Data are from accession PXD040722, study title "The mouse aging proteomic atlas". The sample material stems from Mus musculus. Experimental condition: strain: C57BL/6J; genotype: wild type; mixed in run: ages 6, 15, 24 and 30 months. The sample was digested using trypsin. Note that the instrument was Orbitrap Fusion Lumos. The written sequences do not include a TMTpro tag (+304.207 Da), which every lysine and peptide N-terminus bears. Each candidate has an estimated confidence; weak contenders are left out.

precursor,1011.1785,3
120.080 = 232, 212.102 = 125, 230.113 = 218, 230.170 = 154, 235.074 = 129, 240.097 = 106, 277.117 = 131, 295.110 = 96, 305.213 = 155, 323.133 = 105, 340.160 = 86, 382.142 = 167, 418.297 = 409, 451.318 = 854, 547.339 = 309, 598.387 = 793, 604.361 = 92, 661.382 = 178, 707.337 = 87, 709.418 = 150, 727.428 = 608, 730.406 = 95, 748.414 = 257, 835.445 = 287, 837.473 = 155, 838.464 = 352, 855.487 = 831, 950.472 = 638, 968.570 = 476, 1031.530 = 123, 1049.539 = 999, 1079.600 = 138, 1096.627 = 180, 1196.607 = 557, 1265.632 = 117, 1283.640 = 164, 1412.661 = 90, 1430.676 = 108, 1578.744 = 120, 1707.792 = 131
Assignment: IEGGSSN(deam)VFSM(ox)FEQTQIQEFK [very strong, 99%]
Theoretical neutral mass: 3030.5141 Da
Matched intensity: 93%
Bonds covered: 17 of 20
Precursor neutral mass: 3030.514 Da
Order not shown by the fragments: F12-T15
Annotation: y1 at 451.318 | y2 at 598.387 | y3 at 727.428 | y4 at 855.487 | y5 at 968.570 | y6 at 1096.627 | b1 at 418.297 | b2 at 547.339 | b3 at 604.361 | b4 at 661.382 | b5 at 748.414 | b6 at 835.445 | b7 at 950.472 | b8 at 1049.539 | b9 at 1196.607 | b10 at 1283.640 | b11 at 1430.676 | y3-H2O at 709.418 | y4-H2O at 837.473 | y4-NH3 at 838.464 | y6-NH3 at 1079.600 | b5-H2O at 730.406 | b8-H2O at 1031.530 | b10-H2O at 1265.632 | b11-H2O at 1412.661 | int QT-H2O at 212.102 | int QT at 230.113 | int SM(ox) at 235.074 | int FE at 277.117 | int M(ox)F at 295.110 | int FSM(ox) at 382.142 | imm. F at 120.080 | cleaved tag at 305.213